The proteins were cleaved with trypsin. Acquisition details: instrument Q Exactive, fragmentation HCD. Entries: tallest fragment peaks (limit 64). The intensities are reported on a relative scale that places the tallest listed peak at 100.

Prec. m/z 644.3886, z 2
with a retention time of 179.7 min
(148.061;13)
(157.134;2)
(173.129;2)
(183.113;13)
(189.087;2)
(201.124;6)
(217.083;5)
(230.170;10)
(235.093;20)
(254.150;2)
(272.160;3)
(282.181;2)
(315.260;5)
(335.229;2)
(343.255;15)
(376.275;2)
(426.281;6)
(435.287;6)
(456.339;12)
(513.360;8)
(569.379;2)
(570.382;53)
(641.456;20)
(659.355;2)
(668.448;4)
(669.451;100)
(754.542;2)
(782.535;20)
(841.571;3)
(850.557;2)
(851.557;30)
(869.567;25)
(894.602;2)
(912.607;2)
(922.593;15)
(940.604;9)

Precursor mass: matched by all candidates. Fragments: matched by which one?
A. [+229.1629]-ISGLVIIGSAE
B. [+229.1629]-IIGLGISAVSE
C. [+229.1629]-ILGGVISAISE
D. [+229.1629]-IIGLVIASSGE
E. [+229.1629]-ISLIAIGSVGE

C ([+229.1629]-ILGGVISAISE).

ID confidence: 0.99
Peak identities: b5 669.451; b4 570.382; b7-H2O 851.557; b7 869.567; a5 641.456; b6 782.535; y2 235.093; b1 343.255; b8-H2O 922.593; int IS-H2O 183.113; y1 148.061; b2 456.339; cleaved tag 230.170; b8 940.604; b3 513.360; int IS 201.124; a1 315.260; y2-H2O 217.083; int ISA 272.160; a7 841.571; a8 912.607; int IS-CO 173.129; a6 754.542; int ISA-H2O 254.150